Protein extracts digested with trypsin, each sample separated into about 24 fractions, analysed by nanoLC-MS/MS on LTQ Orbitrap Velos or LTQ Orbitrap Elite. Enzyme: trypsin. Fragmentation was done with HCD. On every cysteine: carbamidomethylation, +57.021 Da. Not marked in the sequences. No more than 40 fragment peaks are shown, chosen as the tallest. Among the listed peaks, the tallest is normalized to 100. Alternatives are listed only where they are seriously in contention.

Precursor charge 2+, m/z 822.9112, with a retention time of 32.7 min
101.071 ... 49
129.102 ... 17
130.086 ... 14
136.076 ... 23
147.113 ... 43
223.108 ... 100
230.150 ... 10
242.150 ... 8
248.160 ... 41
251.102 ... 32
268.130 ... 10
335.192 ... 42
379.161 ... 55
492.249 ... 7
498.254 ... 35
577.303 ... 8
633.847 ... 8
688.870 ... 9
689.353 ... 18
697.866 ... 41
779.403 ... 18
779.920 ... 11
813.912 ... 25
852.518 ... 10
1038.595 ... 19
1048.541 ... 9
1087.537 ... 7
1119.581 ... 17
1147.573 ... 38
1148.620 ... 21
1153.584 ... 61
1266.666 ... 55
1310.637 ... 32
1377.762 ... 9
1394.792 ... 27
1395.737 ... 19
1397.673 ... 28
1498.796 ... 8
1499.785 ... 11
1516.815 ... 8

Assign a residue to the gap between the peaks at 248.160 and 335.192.
The residue mass of serine (S) is 87.032, which matches the gap of 87.032.

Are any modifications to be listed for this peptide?
No, there is none to report.

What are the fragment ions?
147.113 = y1 +K, 248.160 = y2 +T, 335.192 = y3 +S, 498.254 = y4 +Y, 1153.584 = y10, 1266.666 = y11 +I, 697.866 = y12 2+ +Q, 779.403 = y13 2+ +Y, 251.102 = b2 +SY, 379.161 = b3 +Q, 492.249 = b4 +I, 1147.573 = b10, 1310.637 = b11 +Y, 1397.673 = b12 +S, 129.102 = y1-H2O, 130.086 = y1-NH3, 230.150 = y2-H2O, 689.353 = y12-NH3 2+, 223.108 = a2, 1119.581 = a10, 813.912 = prec-H2O 2+, 242.150 = internal-QI, 101.071 = imm. Q, 136.076 = imm. Y

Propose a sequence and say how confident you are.
SYQIDADRVVYSTK, probability 99%

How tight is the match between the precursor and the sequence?
Compared with the calculated m/z (822.9150), the error amounts to -4.7 ppm.

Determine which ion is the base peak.
m/z 223.108 is due to a2, that is, the first 2 residues (SY), charge 1+, minus CO.

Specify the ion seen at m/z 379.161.
The ion b3 accounts for m/z 379.161: the first 3 residues (SYQ), charge 1+.

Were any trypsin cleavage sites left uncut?
1, on the C-terminal side of R8.